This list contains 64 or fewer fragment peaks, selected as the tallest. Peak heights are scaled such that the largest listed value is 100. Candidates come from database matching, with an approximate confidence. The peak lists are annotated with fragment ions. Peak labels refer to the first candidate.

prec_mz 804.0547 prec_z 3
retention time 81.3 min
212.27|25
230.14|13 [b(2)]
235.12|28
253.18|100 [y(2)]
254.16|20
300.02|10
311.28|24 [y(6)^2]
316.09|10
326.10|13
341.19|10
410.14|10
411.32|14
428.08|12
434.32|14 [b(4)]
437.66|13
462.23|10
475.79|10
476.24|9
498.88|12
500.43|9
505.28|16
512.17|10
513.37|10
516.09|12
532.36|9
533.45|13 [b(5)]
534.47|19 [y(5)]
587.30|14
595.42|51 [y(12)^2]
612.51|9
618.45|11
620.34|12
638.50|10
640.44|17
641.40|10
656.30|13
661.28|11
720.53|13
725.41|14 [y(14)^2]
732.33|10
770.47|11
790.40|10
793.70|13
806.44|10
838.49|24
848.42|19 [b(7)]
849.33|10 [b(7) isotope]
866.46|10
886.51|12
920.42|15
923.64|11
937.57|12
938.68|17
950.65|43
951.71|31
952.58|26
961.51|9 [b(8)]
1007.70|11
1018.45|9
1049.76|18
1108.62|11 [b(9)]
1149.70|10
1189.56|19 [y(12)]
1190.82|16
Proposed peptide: NDFGVWEIFLPNNADGSPAIPH
Certainty: 99%
Modifications: none; Formula: C111H156N28O33; Theoretical neutral mass: 2409.1390 Da; Backbone bonds with an ion: 10 of 21; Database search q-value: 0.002; Measured neutral mass: 2409.142 Da; Peptide ends: one end was not made by the enzyme

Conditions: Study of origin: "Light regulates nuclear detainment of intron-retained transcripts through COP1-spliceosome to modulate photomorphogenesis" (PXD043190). Species: Arabidopsis thaliana. Recorded for this sample: genotype: DCS4 overexpression (Flag tag); treatment: immunoprecipitation bait DCS4 (Flag tag). Protein digestion was performed with trypsin. Setup: Orbitrap Fusion, HCD. MS2 resolution: low (0.5 m/z tolerance).